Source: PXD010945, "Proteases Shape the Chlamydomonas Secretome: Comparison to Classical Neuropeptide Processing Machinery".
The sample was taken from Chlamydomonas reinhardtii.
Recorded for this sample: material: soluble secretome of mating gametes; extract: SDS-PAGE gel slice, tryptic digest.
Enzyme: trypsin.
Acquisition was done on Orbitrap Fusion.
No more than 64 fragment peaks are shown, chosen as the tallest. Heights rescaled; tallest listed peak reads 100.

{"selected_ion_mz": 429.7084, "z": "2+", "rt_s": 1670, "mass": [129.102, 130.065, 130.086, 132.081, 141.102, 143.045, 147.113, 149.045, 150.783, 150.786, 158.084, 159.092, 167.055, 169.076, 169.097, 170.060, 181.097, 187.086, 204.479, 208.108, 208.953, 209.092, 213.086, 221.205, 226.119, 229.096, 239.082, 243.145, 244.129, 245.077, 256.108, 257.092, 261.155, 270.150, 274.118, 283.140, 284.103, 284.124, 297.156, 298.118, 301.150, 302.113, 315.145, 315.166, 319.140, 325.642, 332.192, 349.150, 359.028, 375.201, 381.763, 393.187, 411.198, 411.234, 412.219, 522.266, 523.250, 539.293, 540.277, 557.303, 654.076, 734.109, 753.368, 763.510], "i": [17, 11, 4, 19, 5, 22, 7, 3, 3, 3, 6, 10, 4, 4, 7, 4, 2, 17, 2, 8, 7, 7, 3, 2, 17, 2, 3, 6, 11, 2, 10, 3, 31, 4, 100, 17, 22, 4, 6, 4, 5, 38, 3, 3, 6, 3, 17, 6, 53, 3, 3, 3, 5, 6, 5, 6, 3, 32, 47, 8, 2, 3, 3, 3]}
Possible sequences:
  DWQPANK (0.95)
Modifications: none
Formula: C38H55N11O12
Precursor error: -1.1 ppm
Explained intensity: 57%
Organism: Chlamydomonas reinhardtii
Neutral mass: 857.402 Da
Residues the ladder does not order: D1-W2, Q3-P4
Assigned peaks:
274.118: a2
540.277: y5-NH3
302.113: b2
261.155: y2
284.103: b2-H2O
332.192: y3
226.119: internal QP
283.140: internal PAN
129.102: y1-H2O
244.129: y2-NH3
159.092: immonium W
557.303: y5
169.097: internal PA
147.113: y1
297.156: internal QPA
243.145: y2-H2O
411.234: y4-H2O
141.102: internal PA-CO
411.198: internal QPAN
412.219: y4-NH3
130.086: y1-NH3
315.145: internal WQ
315.166: y3-NH3